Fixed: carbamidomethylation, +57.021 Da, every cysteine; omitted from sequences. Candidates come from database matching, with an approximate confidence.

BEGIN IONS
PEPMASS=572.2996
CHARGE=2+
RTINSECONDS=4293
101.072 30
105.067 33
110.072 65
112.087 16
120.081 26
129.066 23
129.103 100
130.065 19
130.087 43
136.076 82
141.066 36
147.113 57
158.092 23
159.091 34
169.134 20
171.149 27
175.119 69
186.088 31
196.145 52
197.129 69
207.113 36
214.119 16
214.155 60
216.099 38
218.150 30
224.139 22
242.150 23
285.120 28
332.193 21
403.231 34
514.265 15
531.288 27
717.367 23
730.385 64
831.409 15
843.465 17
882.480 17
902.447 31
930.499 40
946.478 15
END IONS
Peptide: QLANWQANAK [confident, 99%]
Theoretical neutral mass: 1142.5833 Da
Error: +1.2 ppm
Intensity explained: 40%
Bonds covered: 8 of 9
Protein match: Aconitate hydratase (acnA_2, A0ABR4RDX1)
Residues: 65-74
Organism: Bordetella bronchiseptica
Neutral mass: 1142.585 Da
Interpreted peaks: 101.072 a1; 129.103 y1-H2O; 130.087 y1-NH3; 147.113 y1; 159.091 immonium W; 214.155 a2; 218.150 y2; 224.139 b2-H2O; 242.150 b2; 332.193 y3; 403.231 y4; 514.265 y5-NH3; 531.288 y5; 717.367 y6; 831.409 y7; 902.447 y8

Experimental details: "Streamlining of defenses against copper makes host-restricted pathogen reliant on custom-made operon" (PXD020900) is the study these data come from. The sample was sourced from Bordetella bronchiseptica. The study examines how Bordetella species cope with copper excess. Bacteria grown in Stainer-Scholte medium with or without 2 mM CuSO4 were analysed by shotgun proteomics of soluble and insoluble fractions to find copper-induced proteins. Experimental condition: material: cells; medium: Stainer-Scholte medium. Protein cleavage by trypsin. MS instrument: Q Exactive.